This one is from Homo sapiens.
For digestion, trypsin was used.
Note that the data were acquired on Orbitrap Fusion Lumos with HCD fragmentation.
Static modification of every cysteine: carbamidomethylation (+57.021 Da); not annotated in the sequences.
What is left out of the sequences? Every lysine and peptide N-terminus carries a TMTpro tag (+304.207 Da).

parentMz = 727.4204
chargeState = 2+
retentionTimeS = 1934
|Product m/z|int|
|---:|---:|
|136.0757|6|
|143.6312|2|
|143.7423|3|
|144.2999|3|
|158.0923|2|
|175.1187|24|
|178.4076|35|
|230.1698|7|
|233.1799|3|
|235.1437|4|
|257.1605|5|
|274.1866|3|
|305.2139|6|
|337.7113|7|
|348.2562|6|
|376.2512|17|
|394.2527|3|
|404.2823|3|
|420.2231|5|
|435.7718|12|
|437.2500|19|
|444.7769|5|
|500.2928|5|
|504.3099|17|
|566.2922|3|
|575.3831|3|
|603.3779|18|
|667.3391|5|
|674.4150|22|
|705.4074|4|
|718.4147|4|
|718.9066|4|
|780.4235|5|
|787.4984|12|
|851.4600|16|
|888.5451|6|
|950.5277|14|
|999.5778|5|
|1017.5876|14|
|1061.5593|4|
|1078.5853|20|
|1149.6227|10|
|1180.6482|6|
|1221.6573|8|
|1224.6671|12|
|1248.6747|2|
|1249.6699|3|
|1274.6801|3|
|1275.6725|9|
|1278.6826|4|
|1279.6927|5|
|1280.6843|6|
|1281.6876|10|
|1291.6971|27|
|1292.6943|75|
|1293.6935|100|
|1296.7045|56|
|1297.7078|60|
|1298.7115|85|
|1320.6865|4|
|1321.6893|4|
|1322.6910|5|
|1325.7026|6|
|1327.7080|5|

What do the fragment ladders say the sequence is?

At charge 2+, a precursor m/z of 727.4204 gives a neutral mass of 1452.826 Da.

y series | from C-terminus | start H2O + H+ (19.018):
y1 175.1187: +156.1009 = R
y2 274.1866: +99.0679 = V
y3 437.2500: +163.0634 = Y
y4 566.2922: +129.0422 = E
y5 667.3391: +101.0469 = T
y6 780.4235: +113.0844 = L/I
y7 851.4600: +71.0365 = A
y8 950.5277: +99.0677 = V
y9 1078.5853: +128.0576 = Q
Difference between MH+ and the last y ion: 375.25 = A with the terminal +304.21

b series, N-terminal residue first, counted from a proton (1.007):
b1 376.2512: +375.2439 = A with the terminal +304.21
b2 504.3099: +128.0587 = Q
b3 603.3779: +99.0680 = V
b4 674.4150: +71.0371 = A
b5 787.4984: +113.0834 = L/I
b6 888.5451: +101.0467 = T
b7 1017.5876: +129.0425 = E
b8 1180.6482: +163.0606 = Y
How far from the last b ion to MH+ minus water? 255.17 = a gap that fits R + V (order open)

So the match is AQVALTEYVR, and its mass works out to 1452.826 Da. The mass differences alone cannot distinguish L from I.

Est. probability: 0.99
Peaks accounted for: {"y1+": 175.1187, "y2+": 274.1866, "y3+": 437.2500, "y4+": 566.2922, "y5+": 667.3391, "y6+": 780.4235, "y7+": 851.4600, "y8+": 950.5277, "y9+": 1078.5853, "b1+": 376.2512, "b2+": 504.3099, "b3+": 603.3779, "b4+": 674.4150, "b5+": 787.4984, "b6+": 888.5451, "b7+": 1017.5876, "b8+": 1180.6482, "y1-NH3+": 158.0923, "y2-NH3+": 257.1605, "y3-NH3+": 420.2231, "y9-NH3+": 1061.5593, "b7-H2O+": 999.5778, "a1+": 348.2562, "a3+": 575.3831, "prec-H2O++": 718.4147, "prec-NH3++": 718.9066, "immonium Y": 136.0757, "intact tag": 305.2139}